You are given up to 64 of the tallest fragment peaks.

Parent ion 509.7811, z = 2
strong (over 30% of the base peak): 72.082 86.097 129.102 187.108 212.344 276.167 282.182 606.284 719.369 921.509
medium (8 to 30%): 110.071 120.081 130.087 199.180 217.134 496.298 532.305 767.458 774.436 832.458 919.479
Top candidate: VSLINTDTR
Est. probability: 99%
Matched intensity: 65%
Cleavages seen: 5 of 8
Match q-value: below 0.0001
From protein: dUTP diphosphatase (dut, A0ACD4BAU4)
Position in protein: 90-98
Measured neutral mass: 1017.548 Da
Marked peaks: immonium V = 72.082, immonium L/I = 86.097, b2 = 187.108, y2 = 276.167, b3-H2O = 282.182, y5 = 606.284, y6 = 719.369, y7 = 832.458, y8 = 919.479

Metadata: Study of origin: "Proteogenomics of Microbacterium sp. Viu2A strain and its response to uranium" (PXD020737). Source organism: Microbacterium sp. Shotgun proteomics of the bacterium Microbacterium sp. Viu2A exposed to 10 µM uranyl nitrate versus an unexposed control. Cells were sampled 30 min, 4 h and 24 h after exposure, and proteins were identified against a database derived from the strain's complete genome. The digest was prepared with trypsin. Instrument = Q Exactive HF.